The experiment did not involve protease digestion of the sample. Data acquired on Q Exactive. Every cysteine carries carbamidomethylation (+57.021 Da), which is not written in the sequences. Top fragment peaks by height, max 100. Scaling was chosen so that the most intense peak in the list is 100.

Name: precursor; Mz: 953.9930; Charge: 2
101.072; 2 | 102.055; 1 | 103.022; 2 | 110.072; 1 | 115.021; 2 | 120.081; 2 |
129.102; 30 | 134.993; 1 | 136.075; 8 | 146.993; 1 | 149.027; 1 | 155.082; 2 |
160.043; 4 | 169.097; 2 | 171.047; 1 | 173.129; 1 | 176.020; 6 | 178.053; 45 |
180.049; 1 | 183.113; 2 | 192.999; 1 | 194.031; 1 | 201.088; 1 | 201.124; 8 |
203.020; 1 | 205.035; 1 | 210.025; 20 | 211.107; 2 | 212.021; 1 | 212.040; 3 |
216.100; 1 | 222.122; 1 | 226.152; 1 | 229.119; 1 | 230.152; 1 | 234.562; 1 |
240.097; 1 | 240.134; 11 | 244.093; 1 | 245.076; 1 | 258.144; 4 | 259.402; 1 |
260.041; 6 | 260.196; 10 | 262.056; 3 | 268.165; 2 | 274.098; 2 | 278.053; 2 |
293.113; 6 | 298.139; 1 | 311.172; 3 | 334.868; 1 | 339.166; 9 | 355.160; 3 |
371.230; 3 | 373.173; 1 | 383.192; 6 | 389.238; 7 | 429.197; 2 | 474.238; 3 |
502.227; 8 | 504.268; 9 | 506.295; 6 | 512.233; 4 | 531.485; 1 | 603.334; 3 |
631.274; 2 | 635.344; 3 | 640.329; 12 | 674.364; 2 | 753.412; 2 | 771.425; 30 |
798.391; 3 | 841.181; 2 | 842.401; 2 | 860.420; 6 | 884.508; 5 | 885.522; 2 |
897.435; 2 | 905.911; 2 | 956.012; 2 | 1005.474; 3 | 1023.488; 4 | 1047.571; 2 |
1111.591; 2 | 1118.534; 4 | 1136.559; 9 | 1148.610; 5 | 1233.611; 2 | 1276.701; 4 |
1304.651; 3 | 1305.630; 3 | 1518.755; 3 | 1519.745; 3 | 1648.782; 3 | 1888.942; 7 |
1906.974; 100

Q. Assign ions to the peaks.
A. y2 +KL at 260.20, y3 +E at 389.24, y4 +D at 504.27, y5 +V at 603.33, y6 +A at 674.36, y7 +P at 771.43, y8 +L at 884.51, y9 +Y at 1047.57, y10 +T at 1148.61, y11 +K at 1276.70, b3 +(pyro)-QNL at 339.17, b4 +Y at 502.23, b5 +E at 631.27, b7 +KT at 860.42, b8 +Y at 1023.49, b8²⁺ at 512.23, b9 +L at 1136.56, b10 +P at 1233.61, b11 +A at 1304.65, b13 +VD at 1518.76, y3-H2O at 371.23, y7-H2O at 753.41, b7-H2O at 842.40, b8-H2O at 1005.47, b9-H2O at 1118.53, a3 at 311.17, a4 at 474.24, precursor at 1906.97, PAV internal at 268.17, DEK-H2O internal at 355.16, DEK internal at 373.17, PAVD internal at 383.19, KTYL internal at 506.30, PAVDEK internal at 640.33, Q immonium at 101.07, E immonium at 102.06, Y immonium at 136.08

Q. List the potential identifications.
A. {"(pyro)-QNLYEKTYLPAVDEKL": 0.99}